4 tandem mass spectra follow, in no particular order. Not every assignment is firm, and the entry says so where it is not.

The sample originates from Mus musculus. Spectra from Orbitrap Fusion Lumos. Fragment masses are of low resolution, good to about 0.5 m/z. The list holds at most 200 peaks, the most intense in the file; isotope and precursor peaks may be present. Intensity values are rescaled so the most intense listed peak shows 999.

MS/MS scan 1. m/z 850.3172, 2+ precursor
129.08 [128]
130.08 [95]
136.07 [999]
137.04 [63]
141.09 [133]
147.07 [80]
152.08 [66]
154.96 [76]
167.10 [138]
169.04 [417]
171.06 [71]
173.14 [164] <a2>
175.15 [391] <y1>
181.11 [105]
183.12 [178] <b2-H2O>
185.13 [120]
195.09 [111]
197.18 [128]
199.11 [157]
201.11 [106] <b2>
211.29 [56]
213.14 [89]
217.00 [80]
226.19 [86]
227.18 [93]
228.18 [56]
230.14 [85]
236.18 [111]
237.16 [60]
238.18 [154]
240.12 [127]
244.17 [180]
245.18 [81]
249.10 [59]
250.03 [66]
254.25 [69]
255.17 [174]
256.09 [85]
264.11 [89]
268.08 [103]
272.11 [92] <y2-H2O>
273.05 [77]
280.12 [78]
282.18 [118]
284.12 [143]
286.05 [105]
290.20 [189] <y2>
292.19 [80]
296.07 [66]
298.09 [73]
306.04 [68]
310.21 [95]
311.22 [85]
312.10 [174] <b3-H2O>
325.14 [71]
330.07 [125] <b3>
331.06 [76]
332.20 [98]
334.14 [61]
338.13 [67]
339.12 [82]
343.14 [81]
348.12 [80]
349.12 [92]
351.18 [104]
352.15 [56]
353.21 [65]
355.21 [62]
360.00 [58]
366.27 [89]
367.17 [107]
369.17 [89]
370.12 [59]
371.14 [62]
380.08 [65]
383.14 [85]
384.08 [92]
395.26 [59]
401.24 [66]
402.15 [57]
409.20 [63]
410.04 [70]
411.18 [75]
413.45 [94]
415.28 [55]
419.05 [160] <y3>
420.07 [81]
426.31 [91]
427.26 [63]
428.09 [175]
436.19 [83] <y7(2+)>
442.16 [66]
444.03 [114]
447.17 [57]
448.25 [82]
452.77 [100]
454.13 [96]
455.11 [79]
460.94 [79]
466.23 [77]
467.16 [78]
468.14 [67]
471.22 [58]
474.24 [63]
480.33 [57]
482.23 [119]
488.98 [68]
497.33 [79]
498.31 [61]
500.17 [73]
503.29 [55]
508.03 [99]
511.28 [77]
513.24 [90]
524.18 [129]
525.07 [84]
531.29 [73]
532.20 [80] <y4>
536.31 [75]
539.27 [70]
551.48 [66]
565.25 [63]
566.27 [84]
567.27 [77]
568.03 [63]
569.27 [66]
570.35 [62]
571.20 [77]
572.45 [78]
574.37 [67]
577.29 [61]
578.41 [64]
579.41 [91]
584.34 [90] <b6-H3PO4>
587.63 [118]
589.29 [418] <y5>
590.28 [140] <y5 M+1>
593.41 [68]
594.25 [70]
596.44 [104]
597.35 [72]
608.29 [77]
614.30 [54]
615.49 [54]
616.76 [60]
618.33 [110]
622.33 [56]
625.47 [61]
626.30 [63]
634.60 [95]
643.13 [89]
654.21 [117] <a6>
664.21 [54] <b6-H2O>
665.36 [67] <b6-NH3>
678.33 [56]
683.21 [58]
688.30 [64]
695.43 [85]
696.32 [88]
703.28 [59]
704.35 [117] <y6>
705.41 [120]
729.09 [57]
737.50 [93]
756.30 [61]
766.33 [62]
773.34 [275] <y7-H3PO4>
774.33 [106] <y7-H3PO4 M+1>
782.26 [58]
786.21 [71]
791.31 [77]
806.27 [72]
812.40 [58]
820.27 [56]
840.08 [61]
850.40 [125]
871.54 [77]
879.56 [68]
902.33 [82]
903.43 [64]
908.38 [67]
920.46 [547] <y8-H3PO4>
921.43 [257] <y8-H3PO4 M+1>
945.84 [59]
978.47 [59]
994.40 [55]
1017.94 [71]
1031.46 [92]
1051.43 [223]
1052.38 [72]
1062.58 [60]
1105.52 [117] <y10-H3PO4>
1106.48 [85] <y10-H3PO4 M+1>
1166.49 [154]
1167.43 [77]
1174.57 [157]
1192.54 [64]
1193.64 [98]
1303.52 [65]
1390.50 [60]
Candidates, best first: {"ISES(ph)GQFS(ph)DGLEDR": "probable, 85%", "IS(ph)ESGQFS(ph)DGLEDR": "unlikely, 15%"}
Positional isomers that this scan does not fully resolve.

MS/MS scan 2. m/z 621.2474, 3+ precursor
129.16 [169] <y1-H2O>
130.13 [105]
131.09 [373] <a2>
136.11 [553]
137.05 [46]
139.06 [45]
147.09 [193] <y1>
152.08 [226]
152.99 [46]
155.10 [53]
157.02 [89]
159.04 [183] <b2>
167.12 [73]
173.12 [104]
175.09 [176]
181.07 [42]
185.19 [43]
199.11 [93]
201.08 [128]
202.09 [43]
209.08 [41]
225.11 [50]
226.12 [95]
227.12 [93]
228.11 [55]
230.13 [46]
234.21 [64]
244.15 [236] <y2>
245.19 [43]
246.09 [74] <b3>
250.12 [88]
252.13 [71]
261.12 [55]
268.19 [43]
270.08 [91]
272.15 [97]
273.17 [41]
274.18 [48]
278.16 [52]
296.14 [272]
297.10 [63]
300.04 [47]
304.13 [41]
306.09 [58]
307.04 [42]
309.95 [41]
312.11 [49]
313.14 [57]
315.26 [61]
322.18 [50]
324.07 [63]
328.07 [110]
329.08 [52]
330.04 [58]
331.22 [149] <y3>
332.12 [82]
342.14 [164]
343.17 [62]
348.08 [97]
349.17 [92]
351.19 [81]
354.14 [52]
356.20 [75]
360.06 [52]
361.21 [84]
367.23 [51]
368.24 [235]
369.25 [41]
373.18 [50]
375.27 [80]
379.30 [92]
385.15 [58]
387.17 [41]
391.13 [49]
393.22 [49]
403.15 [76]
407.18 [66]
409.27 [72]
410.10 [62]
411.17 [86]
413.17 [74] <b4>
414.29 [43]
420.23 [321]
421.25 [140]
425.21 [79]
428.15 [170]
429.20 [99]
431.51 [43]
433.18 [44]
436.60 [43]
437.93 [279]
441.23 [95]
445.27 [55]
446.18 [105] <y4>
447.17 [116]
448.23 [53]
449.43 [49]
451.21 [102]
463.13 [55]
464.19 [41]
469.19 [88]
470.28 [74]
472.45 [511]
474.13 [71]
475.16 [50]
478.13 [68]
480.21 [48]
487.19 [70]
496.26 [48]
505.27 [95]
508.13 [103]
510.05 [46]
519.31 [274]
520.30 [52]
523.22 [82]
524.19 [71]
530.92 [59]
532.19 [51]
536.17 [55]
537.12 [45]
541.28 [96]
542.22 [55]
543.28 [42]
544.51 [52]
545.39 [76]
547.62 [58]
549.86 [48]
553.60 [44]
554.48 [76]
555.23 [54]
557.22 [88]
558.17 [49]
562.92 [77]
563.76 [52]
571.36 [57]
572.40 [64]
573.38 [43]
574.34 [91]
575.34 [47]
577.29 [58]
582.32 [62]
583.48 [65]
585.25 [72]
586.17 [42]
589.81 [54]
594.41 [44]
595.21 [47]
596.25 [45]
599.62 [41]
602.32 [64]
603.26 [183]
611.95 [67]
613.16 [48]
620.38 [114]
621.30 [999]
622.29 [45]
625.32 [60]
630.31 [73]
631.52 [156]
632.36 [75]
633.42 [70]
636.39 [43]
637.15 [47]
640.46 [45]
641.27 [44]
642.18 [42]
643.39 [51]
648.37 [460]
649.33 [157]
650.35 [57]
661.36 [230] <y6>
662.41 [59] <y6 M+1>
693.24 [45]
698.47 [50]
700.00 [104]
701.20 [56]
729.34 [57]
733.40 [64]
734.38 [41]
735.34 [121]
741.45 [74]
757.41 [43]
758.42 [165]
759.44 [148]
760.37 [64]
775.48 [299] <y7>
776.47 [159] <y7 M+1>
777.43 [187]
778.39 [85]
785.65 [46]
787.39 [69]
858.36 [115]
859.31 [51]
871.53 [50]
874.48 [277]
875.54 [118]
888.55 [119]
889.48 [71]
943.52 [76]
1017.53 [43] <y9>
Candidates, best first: {"SASS(ph)DTSEELNSQDSPK": "unlikely, 30%", "SASSDTS(ph)EELNSQDSPK": "unlikely, 30%", "SASSDT(ph)SEELNSQDSPK": "unlikely, 25%", "SAS(ph)SDTSEELNSQDSPK": "unlikely, 10%"}
Positional isomers that this scan does not fully resolve.

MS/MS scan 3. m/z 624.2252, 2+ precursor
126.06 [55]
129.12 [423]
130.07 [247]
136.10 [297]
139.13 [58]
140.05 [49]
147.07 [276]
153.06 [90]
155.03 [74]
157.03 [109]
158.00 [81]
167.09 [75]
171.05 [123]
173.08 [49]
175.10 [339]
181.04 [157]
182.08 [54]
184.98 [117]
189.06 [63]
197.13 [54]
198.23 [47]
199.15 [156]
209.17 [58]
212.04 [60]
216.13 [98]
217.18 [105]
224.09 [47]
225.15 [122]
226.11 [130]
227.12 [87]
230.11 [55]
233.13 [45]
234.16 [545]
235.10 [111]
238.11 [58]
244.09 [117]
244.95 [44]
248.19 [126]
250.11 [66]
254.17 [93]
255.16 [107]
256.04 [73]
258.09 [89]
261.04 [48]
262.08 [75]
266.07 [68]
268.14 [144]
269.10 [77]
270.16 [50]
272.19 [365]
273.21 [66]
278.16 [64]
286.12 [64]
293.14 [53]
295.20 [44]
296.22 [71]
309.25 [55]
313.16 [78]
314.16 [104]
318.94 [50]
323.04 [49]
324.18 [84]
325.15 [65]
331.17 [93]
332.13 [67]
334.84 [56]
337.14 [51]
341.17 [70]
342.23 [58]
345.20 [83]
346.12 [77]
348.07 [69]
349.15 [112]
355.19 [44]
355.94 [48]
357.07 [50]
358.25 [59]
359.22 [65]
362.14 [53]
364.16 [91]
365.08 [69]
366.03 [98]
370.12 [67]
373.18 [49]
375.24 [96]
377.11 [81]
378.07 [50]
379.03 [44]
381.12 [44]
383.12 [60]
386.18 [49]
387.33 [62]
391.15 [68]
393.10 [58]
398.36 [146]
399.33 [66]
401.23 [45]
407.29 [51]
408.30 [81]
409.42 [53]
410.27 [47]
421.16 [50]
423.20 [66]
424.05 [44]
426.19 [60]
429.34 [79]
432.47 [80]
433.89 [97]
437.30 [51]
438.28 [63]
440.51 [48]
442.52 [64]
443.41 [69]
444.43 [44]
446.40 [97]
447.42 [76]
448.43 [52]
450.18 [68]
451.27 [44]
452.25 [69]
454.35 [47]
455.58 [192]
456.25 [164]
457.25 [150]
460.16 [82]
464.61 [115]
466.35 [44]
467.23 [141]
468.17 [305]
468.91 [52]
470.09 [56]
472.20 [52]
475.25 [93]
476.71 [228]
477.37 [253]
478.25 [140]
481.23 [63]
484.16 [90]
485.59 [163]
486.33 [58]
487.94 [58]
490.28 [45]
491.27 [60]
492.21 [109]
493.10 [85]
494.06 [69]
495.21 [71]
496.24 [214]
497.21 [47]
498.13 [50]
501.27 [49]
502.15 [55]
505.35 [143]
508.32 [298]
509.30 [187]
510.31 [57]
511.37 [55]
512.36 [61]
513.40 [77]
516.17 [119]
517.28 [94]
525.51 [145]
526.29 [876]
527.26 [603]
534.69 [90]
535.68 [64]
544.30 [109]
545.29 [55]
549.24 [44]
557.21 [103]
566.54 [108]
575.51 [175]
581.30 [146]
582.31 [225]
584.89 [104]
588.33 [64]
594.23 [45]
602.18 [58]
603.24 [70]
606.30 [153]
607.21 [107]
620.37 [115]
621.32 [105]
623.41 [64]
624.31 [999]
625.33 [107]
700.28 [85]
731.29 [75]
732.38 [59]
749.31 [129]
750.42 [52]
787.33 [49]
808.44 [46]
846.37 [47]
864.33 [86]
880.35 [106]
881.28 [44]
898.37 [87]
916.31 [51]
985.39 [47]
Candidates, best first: no reliable match

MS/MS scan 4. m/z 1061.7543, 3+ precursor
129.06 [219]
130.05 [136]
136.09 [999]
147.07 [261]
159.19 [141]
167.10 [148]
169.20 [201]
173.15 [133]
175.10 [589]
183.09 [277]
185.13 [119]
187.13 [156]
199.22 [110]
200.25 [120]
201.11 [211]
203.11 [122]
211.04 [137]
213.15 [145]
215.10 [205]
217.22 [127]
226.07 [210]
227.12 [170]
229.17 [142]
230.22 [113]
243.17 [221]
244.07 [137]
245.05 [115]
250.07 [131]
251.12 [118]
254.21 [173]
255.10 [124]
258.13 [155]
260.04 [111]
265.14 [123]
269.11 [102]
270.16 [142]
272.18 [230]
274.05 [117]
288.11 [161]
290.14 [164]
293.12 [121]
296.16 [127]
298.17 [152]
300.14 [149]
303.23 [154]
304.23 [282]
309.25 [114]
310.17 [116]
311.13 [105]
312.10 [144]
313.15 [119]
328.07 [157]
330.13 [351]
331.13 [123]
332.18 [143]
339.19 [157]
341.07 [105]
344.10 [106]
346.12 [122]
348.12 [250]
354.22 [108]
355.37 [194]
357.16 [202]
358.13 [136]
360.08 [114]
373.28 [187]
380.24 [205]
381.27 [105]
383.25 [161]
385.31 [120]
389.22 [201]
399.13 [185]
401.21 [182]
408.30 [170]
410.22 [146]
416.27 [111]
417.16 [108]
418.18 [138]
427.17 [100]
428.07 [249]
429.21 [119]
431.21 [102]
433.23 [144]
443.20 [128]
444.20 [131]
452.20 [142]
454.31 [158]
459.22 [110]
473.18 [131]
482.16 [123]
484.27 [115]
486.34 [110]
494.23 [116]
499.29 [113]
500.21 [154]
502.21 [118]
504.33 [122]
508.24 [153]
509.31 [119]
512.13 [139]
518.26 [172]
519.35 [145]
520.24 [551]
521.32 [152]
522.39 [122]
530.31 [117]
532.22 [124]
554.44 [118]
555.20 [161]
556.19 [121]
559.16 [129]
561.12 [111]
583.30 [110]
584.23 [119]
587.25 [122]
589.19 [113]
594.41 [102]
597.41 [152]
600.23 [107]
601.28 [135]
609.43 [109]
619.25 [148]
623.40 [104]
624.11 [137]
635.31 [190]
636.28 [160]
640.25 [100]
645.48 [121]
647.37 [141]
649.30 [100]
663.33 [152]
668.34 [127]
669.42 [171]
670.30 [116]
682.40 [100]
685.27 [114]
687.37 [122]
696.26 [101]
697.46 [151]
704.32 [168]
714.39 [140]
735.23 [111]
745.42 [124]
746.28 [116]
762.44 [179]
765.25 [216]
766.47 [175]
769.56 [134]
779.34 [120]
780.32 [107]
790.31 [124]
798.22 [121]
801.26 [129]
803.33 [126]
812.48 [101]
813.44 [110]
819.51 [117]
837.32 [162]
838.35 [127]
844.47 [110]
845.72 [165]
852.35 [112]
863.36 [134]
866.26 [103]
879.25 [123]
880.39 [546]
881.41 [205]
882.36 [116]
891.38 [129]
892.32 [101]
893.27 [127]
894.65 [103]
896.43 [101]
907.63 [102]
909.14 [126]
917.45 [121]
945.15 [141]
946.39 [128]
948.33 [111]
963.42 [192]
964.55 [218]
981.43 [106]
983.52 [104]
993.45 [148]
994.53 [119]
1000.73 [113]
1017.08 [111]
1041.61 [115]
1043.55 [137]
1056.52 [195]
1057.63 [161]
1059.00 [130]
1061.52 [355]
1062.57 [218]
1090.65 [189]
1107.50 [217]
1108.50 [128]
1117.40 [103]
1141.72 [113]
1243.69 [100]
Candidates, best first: no confident match